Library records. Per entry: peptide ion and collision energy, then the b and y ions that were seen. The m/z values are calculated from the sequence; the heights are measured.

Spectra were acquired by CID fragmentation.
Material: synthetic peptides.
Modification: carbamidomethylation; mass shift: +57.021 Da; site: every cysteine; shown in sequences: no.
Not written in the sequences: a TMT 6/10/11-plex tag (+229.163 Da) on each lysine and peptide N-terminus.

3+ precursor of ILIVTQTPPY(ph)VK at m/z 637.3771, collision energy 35
- m/z 376.2757, rel 7, ion y(1)
- m/z 408.2169, rel 2, ion y(4)++
- m/z 456.3383, rel 100, ion b(2)
- m/z 475.3441, rel 1, ion y(2)
- m/z 507.2672, rel 8, ion y(6)++
- m/z 569.4224, rel 1, ion b(3)
- m/z 571.2964, rel 2, ion y(7)++
- m/z 621.8203, rel 3, ion y(8)++
- m/z 668.4908, rel 4, ion b(4)
- m/z 769.5385, rel 3, ion b(5)
- m/z 815.4266, rel 4, ion y(4)
- m/z 897.5970, rel 4, ion b(6)
- m/z 912.4793, rel 11, ion y(5)
- m/z 998.6448, rel 30, ion b(7)

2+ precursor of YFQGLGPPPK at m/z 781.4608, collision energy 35
- m/z 376.2757, rel 41, ion y(1)
- m/z 393.2336, rel 21, ion b(1)
- m/z 419.2734, rel 4, ion y(6)++
- m/z 447.7841, rel 7, ion y(7)++
- m/z 473.3285, rel 24, ion y(2)
- m/z 540.3019, rel 16, ion b(2)
- m/z 570.3813, rel 30, ion y(3)
- m/z 585.3477, rel 7, ion y(9)++
- m/z 667.4340, rel 91, ion y(4)
- m/z 668.3605, rel 70, ion b(3)
- m/z 724.4555, rel 84, ion y(5)
- m/z 725.3820, rel 67, ion b(4)
- m/z 837.5396, rel 12, ion y(6)
- m/z 838.4661, rel 61, ion b(5)
- m/z 894.5610, rel 29, ion y(7)
- m/z 895.4875, rel 100, ion b(6)
- m/z 992.5403, rel 10, ion b(7)
- m/z 1022.6196, rel 11, ion y(8)
- m/z 1089.5930, rel 3, ion b(8)
- m/z 1169.6880, rel 18, ion y(9)
- m/z 1186.6458, rel 8, ion b(9)

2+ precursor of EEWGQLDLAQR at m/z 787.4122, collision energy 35
- m/z 301.6665, rel 1, ion y(5)++
- m/z 359.2128, rel 12, ion b(1)
- m/z 374.2146, rel 4, ion y(3)
- m/z 487.2987, rel 71, ion y(4)
- m/z 488.2554, rel 36, ion b(2)
- m/z 602.3256, rel 7, ion y(5)
- m/z 608.3094, rel 2, ion y(10)++
- m/z 674.3347, rel 11, ion b(3)
- m/z 715.4097, rel 6, ion y(6)
- m/z 731.3562, rel 7, ion b(4)
- m/z 843.4683, rel 5, ion y(7)
- m/z 859.4147, rel 16, ion b(5)
- m/z 900.4897, rel 22, ion y(8)
- m/z 972.4988, rel 9, ion b(6)
- m/z 1086.5691, rel 29, ion y(9)
- m/z 1087.5258, rel 100, ion b(7)
- m/z 1200.6099, rel 9, ion b(8)
- m/z 1215.6117, rel 12, ion y(10)
- m/z 1271.6470, rel 7, ion b(9)
- m/z 1399.7056, rel 7, ion b(10)

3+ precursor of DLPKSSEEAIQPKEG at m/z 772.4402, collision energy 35
- m/z 330.1999, rel 1, ion y(4)++
- m/z 345.1971, rel 18, ion b(1)
- m/z 456.7996, rel 2, ion b(4)++
- m/z 458.2812, rel 7, ion b(2)
- m/z 500.3156, rel 5, ion b(5)++
- m/z 543.8316, rel 7, ion b(6)++
- m/z 562.3398, rel 7, ion y(3)
- m/z 608.3529, rel 24, ion b(7)++
- m/z 659.3926, rel 100, ion y(4)
- m/z 672.8742, rel 67, ion b(8)++
- m/z 708.3928, rel 93, ion b(9)++
- m/z 764.9348, rel 11, ion b(10)++
- m/z 787.4511, rel 12, ion y(5)
- m/z 828.9641, rel 96, ion b(11)++
- m/z 880.9933, rel 2, ion y(12)++
- m/z 900.5352, rel 13, ion y(6)
- m/z 912.5919, rel 2, ion b(4)
- m/z 929.5198, rel 24, ion y(13)++
- m/z 971.5723, rel 12, ion y(7)
- m/z 986.0618, rel 21, ion y(14)++
- m/z 1100.6149, rel 8, ion y(8)
- m/z 1229.6575, rel 1, ion y(9)
- m/z 1316.6896, rel 2, ion y(10)
- m/z 1344.7411, rel 3, ion b(8)
- m/z 1403.7216, rel 2, ion y(11)
- m/z 1415.7782, rel 3, ion b(9)
- m/z 1528.8623, rel 2, ion b(10)
- m/z 1656.9209, rel 3, ion b(11)

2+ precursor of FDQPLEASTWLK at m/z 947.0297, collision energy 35
- m/z 376.2757, rel 26, ion y(1)
- m/z 377.2386, rel 10, ion b(1)
- m/z 489.3598, rel 17, ion y(2)
- m/z 492.2656, rel 100, ion b(2)
- m/z 588.8449, rel 5, ion y(8)++
- m/z 620.3242, rel 43, ion b(3)
- m/z 675.4391, rel 15, ion y(3)
- m/z 717.3769, rel 4, ion b(4)
- m/z 776.4868, rel 11, ion y(4)
- m/z 830.4610, rel 13, ion b(5)
- m/z 863.5188, rel 21, ion y(5)
- m/z 934.5559, rel 22, ion y(6)
- m/z 959.5035, rel 23, ion b(6)
- m/z 1030.5406, rel 16, ion b(7)
- m/z 1063.5985, rel 11, ion y(7)
- m/z 1117.5728, rel 8, ion b(8)
- m/z 1176.6826, rel 6, ion y(8)
- m/z 1218.6204, rel 8, ion b(9)
- m/z 1273.7354, rel 66, ion y(9)
- m/z 1401.7939, rel 49, ion y(10)
- m/z 1404.6997, rel 5, ion b(10)
- m/z 1516.8209, rel 13, ion y(11)
- m/z 1517.7838, rel 22, ion b(11)

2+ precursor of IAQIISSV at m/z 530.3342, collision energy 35
- m/z 205.1183, rel 16, ion y(2)
- m/z 292.1503, rel 40, ion y(3)
- m/z 343.2543, rel 7, ion b(1)
- m/z 405.2344, rel 12, ion y(4)
- m/z 414.2914, rel 7, ion b(2)
- m/z 518.3184, rel 5, ion y(5)
- m/z 542.3500, rel 5, ion b(3)
- m/z 655.4340, rel 26, ion b(4)
- m/z 717.4141, rel 7, ion y(7)
- m/z 768.5181, rel 100, ion b(5)
- m/z 855.5501, rel 40, ion b(6)
- m/z 942.5822, rel 2, ion b(7)

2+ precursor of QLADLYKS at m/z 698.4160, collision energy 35
- m/z 358.2288, rel 33, ion b(1)
- m/z 463.3078, rel 16, ion y(2)
- m/z 471.3128, rel 24, ion b(2)
- m/z 542.3500, rel 17, ion b(3)
- m/z 626.3711, rel 21, ion y(3)
- m/z 645.8947, rel 89, ion b(7)++
- m/z 657.3769, rel 100, ion b(4)
- m/z 739.4551, rel 84, ion y(4)
- m/z 770.4610, rel 16, ion b(5)
- m/z 854.4821, rel 25, ion y(5)
- m/z 925.5192, rel 34, ion y(6)
- m/z 933.5243, rel 15, ion b(6)
- m/z 1038.6033, rel 34, ion y(7)

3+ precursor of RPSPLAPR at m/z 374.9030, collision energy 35
- m/z 172.1080, rel 2, ion y(3)++
- m/z 175.1190, rel 27, ion y(1)
- m/z 193.6393, rel 11, ion b(1)++
- m/z 228.6501, rel 3, ion y(4)++
- m/z 242.1657, rel 9, ion b(2)++
- m/z 272.1717, rel 32, ion y(2)
- m/z 277.1765, rel 36, ion y(5)++
- m/z 285.6817, rel 21, ion b(3)++
- m/z 320.6925, rel 4, ion y(6)++
- m/z 334.2081, rel 4, ion b(4)++
- m/z 343.2088, rel 43, ion y(3)
- m/z 386.2713, rel 6, ion b(1)
- m/z 390.7501, rel 17, ion b(5)++
- m/z 426.2687, rel 100, ion b(6)++
- m/z 456.2929, rel 31, ion y(4)
- m/z 474.7950, rel 16, ion b(7)++
- m/z 483.3241, rel 25, ion b(2)
- m/z 553.3456, rel 72, ion y(5)
- m/z 570.3561, rel 1, ion b(3)
- m/z 640.3777, rel 3, ion y(6)
- m/z 737.4304, rel 10, ion y(7)
- m/z 780.4929, rel 2, ion b(5)
- m/z 851.5300, rel 2, ion b(6)

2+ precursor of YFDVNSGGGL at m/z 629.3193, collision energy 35
- m/z 189.1234, rel 10, ion y(2)
- m/z 246.1448, rel 13, ion y(3)
- m/z 303.1663, rel 23, ion y(4)
- m/z 390.1983, rel 50, ion y(5)
- m/z 393.2336, rel 10, ion b(1)
- m/z 504.2412, rel 50, ion y(6)
- m/z 540.3019, rel 23, ion b(2)
- m/z 603.3097, rel 13, ion y(7)
- m/z 655.3289, rel 20, ion b(3)
- m/z 718.3366, rel 10, ion y(8)
- m/z 754.3973, rel 73, ion b(4)
- m/z 865.4050, rel 7, ion y(9)
- m/z 868.4402, rel 100, ion b(5)
- m/z 955.4723, rel 47, ion b(6)
- m/z 1012.4937, rel 47, ion b(7)
- m/z 1069.5151, rel 37, ion b(8)
- m/z 1126.5366, rel 30, ion b(9)

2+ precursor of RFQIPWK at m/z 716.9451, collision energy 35
- m/z 376.2757, rel 30, ion y(1)
- m/z 386.2713, rel 10, ion b(1)
- m/z 387.7448, rel 3, ion b(4)++
- m/z 436.2712, rel 2, ion b(5)++
- m/z 529.3109, rel 4, ion b(6)++
- m/z 533.3397, rel 4, ion b(2)
- m/z 562.3550, rel 10, ion y(2)
- m/z 659.4078, rel 100, ion y(3)
- m/z 661.3983, rel 18, ion b(3)
- m/z 772.4919, rel 13, ion y(4)
- m/z 774.4824, rel 33, ion b(4)
- m/z 871.5352, rel 4, ion b(5)
- m/z 900.5505, rel 5, ion y(5)
- m/z 1047.6189, rel 22, ion y(6)
- m/z 1057.6145, rel 13, ion b(6)

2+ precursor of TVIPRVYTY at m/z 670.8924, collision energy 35
- m/z 283.1288, rel 12, ion y(2)
- m/z 331.2179, rel 29, ion b(1)
- m/z 398.7657, rel 43, ion b(5)++
- m/z 399.7109, rel 3, ion y(6)++
- m/z 430.2863, rel 43, ion b(2)
- m/z 446.1922, rel 3, ion y(3)
- m/z 448.3000, rel 6, ion b(6)++
- m/z 456.2529, rel 4, ion y(7)++
- m/z 529.8316, rel 31, ion b(7)++
- m/z 543.3704, rel 100, ion b(3)
- m/z 545.2606, rel 2, ion y(4)
- m/z 580.3555, rel 75, ion b(8)++
- m/z 640.4232, rel 19, ion b(4)
- m/z 701.3617, rel 2, ion y(5)
- m/z 796.5242, rel 2, ion b(5)
- m/z 798.4145, rel 60, ion y(6)
- m/z 895.5927, rel 2, ion b(6)
- m/z 911.4985, rel 38, ion y(7)
- m/z 1010.5670, rel 57, ion y(8)
- m/z 1058.6560, rel 6, ion b(7)
- m/z 1159.7036, rel 2, ion b(8)

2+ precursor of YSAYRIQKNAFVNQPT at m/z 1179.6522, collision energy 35
- m/z 480.2656, rel 1, ion b(2)
- m/z 734.9374, rel 5, ion b(8)++
- m/z 744.9222, rel 1, ion y(11)++
- m/z 776.3937, rel 2, ion y(7)
- m/z 791.9589, rel 10, ion b(9)++
- m/z 827.4775, rel 11, ion b(10)++
- m/z 870.4671, rel 4, ion b(5)
- m/z 901.0117, rel 23, ion b(11)++
- m/z 950.5459, rel 19, ion b(12)++
- m/z 983.5512, rel 3, ion b(6)
- m/z 1007.5674, rel 36, ion b(13)++
- m/z 1071.5967, rel 100, ion b(14)++
- m/z 1111.6097, rel 6, ion b(7)
- m/z 1120.1230, rel 14, ion b(15)++
- m/z 1468.8677, rel 3, ion b(8)
- m/z 1582.9105, rel 2, ion b(9)
- m/z 1644.9384, rel 1, ion y(12)
- m/z 1653.9478, rel 2, ion b(10)
- m/z 1801.0161, rel 2, ion b(11)
- m/z 1808.0016, rel 1, ion y(13)
- m/z 1900.0845, rel 3, ion b(12)